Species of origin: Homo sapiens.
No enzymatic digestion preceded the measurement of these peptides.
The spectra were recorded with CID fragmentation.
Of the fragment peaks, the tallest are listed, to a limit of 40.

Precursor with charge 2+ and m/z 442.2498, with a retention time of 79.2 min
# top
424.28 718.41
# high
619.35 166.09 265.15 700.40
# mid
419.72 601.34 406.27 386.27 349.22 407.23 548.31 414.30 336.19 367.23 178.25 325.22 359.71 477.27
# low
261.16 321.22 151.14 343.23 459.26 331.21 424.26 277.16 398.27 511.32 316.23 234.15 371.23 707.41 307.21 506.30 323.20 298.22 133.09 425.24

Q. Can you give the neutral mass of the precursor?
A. Result 882.485 Da; calc: (m/z − 1.00728) × 2.

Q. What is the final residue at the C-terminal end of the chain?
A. Phenylalanine, i.e. F.

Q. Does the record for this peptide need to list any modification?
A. The answer is no.

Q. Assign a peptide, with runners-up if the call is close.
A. {"YLTVAAVF": "very high, 99%"}

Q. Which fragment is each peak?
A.
y1: 166.09
y2: 265.15
y3: 336.19
y4: 407.23
y5: 506.30
b2: 277.16
b4: 477.27
b5: 548.31
b6: 619.35
b7: 718.41
b4-H2O: 459.26
b6-H2O: 601.34
b7-H2O: 700.40